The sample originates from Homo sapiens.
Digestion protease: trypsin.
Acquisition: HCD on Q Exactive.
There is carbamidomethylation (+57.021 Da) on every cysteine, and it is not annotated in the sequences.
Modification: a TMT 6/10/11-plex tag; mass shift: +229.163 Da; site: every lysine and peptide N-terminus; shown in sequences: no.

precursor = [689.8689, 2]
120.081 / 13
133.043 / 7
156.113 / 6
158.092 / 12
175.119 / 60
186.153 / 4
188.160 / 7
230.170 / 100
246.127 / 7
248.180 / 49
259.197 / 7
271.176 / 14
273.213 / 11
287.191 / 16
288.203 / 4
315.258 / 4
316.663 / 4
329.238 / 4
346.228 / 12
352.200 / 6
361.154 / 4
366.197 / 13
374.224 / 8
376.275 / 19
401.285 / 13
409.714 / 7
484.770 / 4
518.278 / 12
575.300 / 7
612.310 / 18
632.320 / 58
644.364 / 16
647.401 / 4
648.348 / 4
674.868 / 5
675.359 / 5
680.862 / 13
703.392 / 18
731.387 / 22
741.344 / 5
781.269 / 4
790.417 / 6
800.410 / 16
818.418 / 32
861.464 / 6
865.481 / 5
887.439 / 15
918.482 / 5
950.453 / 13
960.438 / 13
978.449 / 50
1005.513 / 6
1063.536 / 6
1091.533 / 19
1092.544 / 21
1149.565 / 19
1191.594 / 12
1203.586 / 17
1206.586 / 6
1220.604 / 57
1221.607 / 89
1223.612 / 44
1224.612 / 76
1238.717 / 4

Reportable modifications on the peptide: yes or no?
None to report.

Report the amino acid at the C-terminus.
Arginine, i.e. R.

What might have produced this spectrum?
GSSGGGVSCIIR, firm

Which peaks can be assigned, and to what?
133.043: Imm-C(cam); 158.092: y(1)-NH3; 175.119: y(1); 230.170: tag ion; 259.197: a(1); 271.176: y(2)-NH3; 287.191: b(1); 288.203: y(2); 346.228: a(2); 361.154: int. SCI; 374.224: b(2); 401.285: y(3); 518.278: b(4); 575.300: b(5); 632.320: b(6); 648.348: y(5); 680.862: prec-H2O++; 703.392: a(7); 731.387: b(7); 800.410: b(8)-H2O; 818.418: b(8); 861.464: y(8); 918.482: y(9); 950.453: a(9); 960.438: b(9)-H2O; 978.449: b(9); 1005.513: y(10); 1063.536: a(10); 1091.533: b(10); 1092.544: y(11)

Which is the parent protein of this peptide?
Butyrophilin subfamily 3 member A3 (BTN3A3, O00478), residues 212 to 223.

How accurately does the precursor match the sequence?
The deviation from the calculated m/z of 689.8691 is -0.4 ppm.

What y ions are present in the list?
y1, y2, y3, y5, y8, y9, y10 and y11.

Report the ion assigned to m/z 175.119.
m/z 175.119 is identified as y(1), representing the last residue (R), charge 1+.